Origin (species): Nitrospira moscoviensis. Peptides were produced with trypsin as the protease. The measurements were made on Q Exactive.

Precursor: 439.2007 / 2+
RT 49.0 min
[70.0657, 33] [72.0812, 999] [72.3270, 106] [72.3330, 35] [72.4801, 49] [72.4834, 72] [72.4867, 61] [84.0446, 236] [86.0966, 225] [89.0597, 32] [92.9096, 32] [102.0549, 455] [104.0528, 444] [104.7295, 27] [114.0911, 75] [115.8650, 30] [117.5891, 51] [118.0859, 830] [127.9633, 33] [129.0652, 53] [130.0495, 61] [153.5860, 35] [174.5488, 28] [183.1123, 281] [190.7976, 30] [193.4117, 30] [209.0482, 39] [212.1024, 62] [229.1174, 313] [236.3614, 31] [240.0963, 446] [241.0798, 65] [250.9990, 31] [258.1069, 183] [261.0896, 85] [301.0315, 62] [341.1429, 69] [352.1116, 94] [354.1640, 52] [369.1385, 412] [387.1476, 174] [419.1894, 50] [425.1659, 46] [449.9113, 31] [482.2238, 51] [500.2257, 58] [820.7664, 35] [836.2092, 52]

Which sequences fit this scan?
EQEIMEV
ID confidence: 0.85
Could also be: another sequence or form (confidence 0.15)

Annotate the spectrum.
72.0812 -> immonium V | 84.0446 -> immonium E-H2O | 86.0966 -> immonium L/I | 102.0549 -> a1 | 104.0528 -> immonium M | 118.0859 -> y1 | 229.1174 -> y2-H2O | 240.0963 -> b2-H2O | 241.0798 -> b2-NH3 | 258.1069 -> b2 | 261.0896 -> internal-ME | 369.1385 -> b3-H2O | 387.1476 -> b3 | 482.2238 -> b4-H2O | 500.2257 -> b4

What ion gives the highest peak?
The peak at m/z 72.0812 is assigned to immonium V, which represents the immonium ion of valine.

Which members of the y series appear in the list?
y1.

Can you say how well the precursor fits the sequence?
Calc. m/z 439.2022, error -3.5 ppm.